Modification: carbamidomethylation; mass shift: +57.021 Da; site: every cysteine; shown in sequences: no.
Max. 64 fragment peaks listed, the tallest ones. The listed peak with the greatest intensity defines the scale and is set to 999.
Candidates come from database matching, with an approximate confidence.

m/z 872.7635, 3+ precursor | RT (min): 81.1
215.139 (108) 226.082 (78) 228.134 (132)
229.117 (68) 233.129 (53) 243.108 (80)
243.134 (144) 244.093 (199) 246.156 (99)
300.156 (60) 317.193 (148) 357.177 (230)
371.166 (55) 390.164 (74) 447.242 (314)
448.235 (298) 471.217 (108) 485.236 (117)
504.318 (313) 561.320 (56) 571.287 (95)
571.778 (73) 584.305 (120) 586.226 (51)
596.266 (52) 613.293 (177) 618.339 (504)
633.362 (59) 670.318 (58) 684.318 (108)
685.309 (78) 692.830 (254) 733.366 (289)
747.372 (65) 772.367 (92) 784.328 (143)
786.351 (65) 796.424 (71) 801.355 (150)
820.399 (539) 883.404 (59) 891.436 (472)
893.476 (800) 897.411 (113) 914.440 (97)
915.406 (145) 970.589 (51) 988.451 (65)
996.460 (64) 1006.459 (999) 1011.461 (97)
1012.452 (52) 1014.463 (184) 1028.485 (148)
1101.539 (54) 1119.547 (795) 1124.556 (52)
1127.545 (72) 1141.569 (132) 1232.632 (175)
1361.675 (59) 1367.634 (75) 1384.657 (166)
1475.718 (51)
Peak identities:
y_2: 246.16
y_3: 317.19
y_4: 448.24
y_5: 561.32
y_6: 618.34
y_7: 733.37
y_8: 820.40
y_9: 891.44
y_10: 1006.46
y_11: 1119.55
y_12: 1232.63
y_13: 1361.68
y_14: 1475.72
b_2: 243.13
b_3: 357.18
b_4: 485.24
b_5: 613.29
b_6: 670.32
b_7: 801.36
b_8: 914.44
b_9: 1028.49
b_10: 1141.57
b_12: 1384.66
y_10-H2O: 988.45
y_11-H2O: 1101.54
b_5-NH3: 596.27
b_7-NH3: 784.33
b_8-NH3: 897.41
b_9-NH3: 1011.46
b_12-NH3: 1367.63
a_2: 215.14
int. EN-H2O: 226.08
int. LN: 228.13
int. ID: 229.12
int. NQ: 243.11
int. EN: 244.09
int. IDA: 300.16
int. NQQ: 371.17
int. NLNE: 471.22
Match: IENQQGMLNLNEIIDASDGIMAAR, high
Modifications: none | Elemental formula: C108H182N32O39S2 | Error: +0.1 ppm | Explained intensity: 69% | Bond coverage: 21 of 23 | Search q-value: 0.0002

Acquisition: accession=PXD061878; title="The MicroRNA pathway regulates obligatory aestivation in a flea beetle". In terms of species, the sample is from Psylliodes chrysocephalus. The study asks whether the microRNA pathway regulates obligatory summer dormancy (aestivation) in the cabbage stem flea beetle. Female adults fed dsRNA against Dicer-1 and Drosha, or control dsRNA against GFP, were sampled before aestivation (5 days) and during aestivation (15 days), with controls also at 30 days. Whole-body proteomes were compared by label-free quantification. The proteins underwent trypsin digestion. MS/MS on Q Exactive, fragmentation by HCD.